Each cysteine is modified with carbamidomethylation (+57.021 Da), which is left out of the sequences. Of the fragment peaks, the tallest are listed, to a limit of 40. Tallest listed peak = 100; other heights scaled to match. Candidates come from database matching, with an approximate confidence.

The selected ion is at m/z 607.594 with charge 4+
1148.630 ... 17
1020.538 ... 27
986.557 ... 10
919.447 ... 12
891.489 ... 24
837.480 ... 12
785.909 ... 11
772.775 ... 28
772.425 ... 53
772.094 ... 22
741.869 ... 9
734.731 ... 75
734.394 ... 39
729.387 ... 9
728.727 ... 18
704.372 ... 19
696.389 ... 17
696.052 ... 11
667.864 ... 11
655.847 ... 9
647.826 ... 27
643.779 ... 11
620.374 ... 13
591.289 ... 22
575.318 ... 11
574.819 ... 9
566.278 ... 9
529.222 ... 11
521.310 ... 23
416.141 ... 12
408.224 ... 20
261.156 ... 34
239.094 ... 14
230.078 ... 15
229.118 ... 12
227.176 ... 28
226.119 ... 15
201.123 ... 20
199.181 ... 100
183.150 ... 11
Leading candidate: LLDNGELKPLSVKEGDVVLFNK (confident)
Molecular formula: C110H183N27O34
Source protein: Co-chaperonin GroES (groES, O67942)
Location: 49-70
Annotated peaks:
y2+ 261.156
y3+ 408.224
y4+ 521.310
y5+ 620.374
y8+ 891.489
y9+ 1020.538
y10+ 1148.630
y10++ 574.819
y12++ 667.864
y18++ 986.557
y19+++ 696.052
y20+++ 734.394
y21+++ 772.094
b2+ 227.176
a2+ 199.181
LS internal 201.123
LD internal 229.118
DN internal 230.078
DNGE internal 416.141
y10++ isotope 575.318
y19+++ isotope 696.389
y20+++ isotope 734.731
y21+++ isotope 772.425

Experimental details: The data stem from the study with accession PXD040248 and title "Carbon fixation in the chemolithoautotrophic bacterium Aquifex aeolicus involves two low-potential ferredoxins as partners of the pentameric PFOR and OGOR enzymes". Biological source: Aquifex aeolicus. Sample conditions: strain: VF5; material: cells; medium: SME mineral medium with H2/CO2 and thiosulfate; time: late exponential phase; extract: soluble fraction. Protease for the digest: trypsin. Instrument = Q Exactive; fragmentation = HCD.